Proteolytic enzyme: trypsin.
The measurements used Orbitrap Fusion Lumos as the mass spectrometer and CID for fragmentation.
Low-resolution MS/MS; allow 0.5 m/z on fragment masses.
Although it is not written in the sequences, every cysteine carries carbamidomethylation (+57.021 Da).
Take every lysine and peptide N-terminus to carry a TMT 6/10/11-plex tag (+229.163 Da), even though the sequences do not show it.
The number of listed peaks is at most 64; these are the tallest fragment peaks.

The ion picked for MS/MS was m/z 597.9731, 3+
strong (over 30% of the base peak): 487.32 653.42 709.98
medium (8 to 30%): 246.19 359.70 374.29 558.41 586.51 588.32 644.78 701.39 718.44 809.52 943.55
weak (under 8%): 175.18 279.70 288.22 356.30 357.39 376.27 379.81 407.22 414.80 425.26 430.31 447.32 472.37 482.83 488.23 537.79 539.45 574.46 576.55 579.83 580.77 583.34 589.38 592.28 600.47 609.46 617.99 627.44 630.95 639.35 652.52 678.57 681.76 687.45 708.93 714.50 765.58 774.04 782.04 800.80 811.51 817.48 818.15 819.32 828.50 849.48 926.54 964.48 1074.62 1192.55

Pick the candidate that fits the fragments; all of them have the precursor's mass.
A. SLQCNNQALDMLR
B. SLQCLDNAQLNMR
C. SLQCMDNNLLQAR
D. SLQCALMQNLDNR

Option: C; peptide: SLQCMDNNLLQAR. Matching b and y ions: 10 for A, 8 for B, 21 for C and 10 for D.

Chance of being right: 0.99
Explained peaks: y1+ 175.18 | y2+ 246.19 | b4++ 359.70 | y3+ 374.29 | y7++ 414.80 | b2+ 430.31 | y8++ 472.37 | b6++ 482.83 | y4+ 487.32 | y4+ 13C 488.23 | y9++ 537.79 | b3+ 558.41 | y5+ 600.47 | y10++ 617.99 | b9-H2O++ or b9-NH3++ 644.78 | b9++ 653.42 | b10++ 709.98 | y6+ 714.50 | b4+ 718.44 | b11++ 774.04 | b12++ 809.52 | y7-NH3+ 811.51 | y7+ 828.50 | b5+ 849.48 | y8-NH3+ 926.54 | y8+ 943.55 | b6+ 964.48 | y9+ 1074.62 | b8+ 1192.55